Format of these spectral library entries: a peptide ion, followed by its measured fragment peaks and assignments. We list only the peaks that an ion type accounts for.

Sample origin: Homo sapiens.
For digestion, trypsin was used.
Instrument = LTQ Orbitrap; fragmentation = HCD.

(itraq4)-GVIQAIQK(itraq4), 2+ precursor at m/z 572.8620
mz[145.108] = 32 = intact tag
mz[174.134] = 17 = a1
mz[202.131] = 40 = b1
mz[273.205] = 22 = a2
mz[291.215] = 100 = y1
mz[301.200] = 44 = b2
mz[386.288] = 24 = a3
mz[401.265] = 21 = y2-H2O
mz[402.246] = 55 = y2-NH3
mz[414.284] = 38 = b3
mz[419.274] = 15 = y2
mz[515.328] = 12 = y3-NH3
mz[532.359] = 23 = y3
mz[542.342] = 40 = b4
mz[563.865] = 4 = p-H2O++
mz[564.357] = 16 = p-NH3++
mz[603.396] = 35 = y4
mz[613.381] = 25 = b5
mz[714.430] = 18 = y5-NH3
mz[726.464] = 10 = b6
mz[731.454] = 25 = y5
mz[844.537] = 12 = y6
Confidence in the match: 0.90

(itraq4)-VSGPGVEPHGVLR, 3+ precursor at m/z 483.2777
mz[145.108] = 30 = intact tag
mz[158.092] = 19 = y1-NH3
mz[175.119] = 41 = y1
mz[244.182] = 5 = b1
mz[271.177] = 8 = y2-NH3
mz[288.203] = 10 = y2
mz[291.181] = 8 = y5++
mz[360.236] = 6 = a3
mz[370.221] = 11 = b3-H2O
mz[387.269] = 7 = y3
mz[388.235] = 20 = b3
mz[427.264] = 6 = y4-NH3
mz[444.293] = 100 = y4
mz[477.266] = 8 = p-H2O+++
mz[477.604] = 11 = p-NH3+++
mz[514.315] = 6 = a5
mz[530.797] = 10 = y10++
mz[542.309] = 70 = b5
mz[581.353] = 32 = y5
mz[613.383] = 26 = a6
mz[641.378] = 26 = b6
mz[678.405] = 67 = y6
mz[770.420] = 16 = b7
mz[807.446] = 6 = y7
Confidence in the match: 0.99

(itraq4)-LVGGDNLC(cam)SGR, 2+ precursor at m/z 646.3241
mz[112.086] = 11 = Imm-R-NH3
mz[145.108] = 100 = intact tag
mz[158.092] = 19 = y1-NH3
mz[175.119] = 19 = y1
mz[230.197] = 14 = a1
mz[232.140] = 9 = y2
mz[258.191] = 15 = b1
mz[319.171] = 10 = y3
mz[357.260] = 10 = b2
mz[414.281] = 14 = b3
mz[462.173] = 15 = y4-NH3
mz[471.302] = 13 = b4
mz[479.204] = 22 = y4
mz[586.330] = 53 = b5
mz[592.284] = 15 = y5
mz[637.320] = 12 = p-H2O++
mz[637.815] = 19 = p-NH3++
mz[689.302] = 10 = y6-NH3
mz[700.374] = 27 = b6
mz[706.330] = 97 = y6
mz[813.450] = 10 = b7
mz[821.357] = 6 = y7
mz[878.372] = 8 = y8
mz[935.400] = 31 = y9
mz[1034.471] = 27 = y10
Confidence in the match: 0.90

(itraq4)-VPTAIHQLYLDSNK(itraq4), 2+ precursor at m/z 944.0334
mz[110.071] = 35 = Imm-H
mz[136.075] = 16 = Imm-Y
mz[145.108] = 29 = intact tag
mz[171.113] = 4 = internal-PT-CO
mz[181.097] = 42 = internal-PT-H2O
mz[199.107] = 9 = internal-PT
mz[216.183] = 10 = a1
mz[244.179] = 24 = b1
mz[251.150] = 7 = internal-IH
mz[252.134] = 22 = internal-PTA-H2O
mz[266.124] = 5 = internal-HQ
mz[270.144] = 17 = internal-PTA
mz[291.215] = 54 = y1
mz[379.208] = 4 = internal-IHQ
mz[388.232] = 11 = y2-NH3
mz[405.259] = 19 = y2
mz[424.269] = 15 = b3-H2O
mz[442.279] = 9 = b3
mz[474.279] = 10 = y3-H2O
mz[475.262] = 6 = y3-NH3
mz[485.322] = 4 = a4
mz[492.291] = 100 = y3
mz[495.306] = 16 = b4-H2O
mz[513.315] = 23 = b4
mz[520.286] = 10 = internal-PTAIH
mz[607.318] = 24 = y4
mz[626.401] = 22 = b5
mz[631.337] = 13 = y9++
mz[648.348] = 11 = internal-PTAIHQ
mz[720.402] = 25 = y5
mz[763.462] = 3 = b6
mz[822.448] = 7 = y13++
mz[822.950] = 11 = y13++ iso1
mz[883.464] = 9 = y6
mz[996.547] = 3 = y7
Confidence in the match: 0.99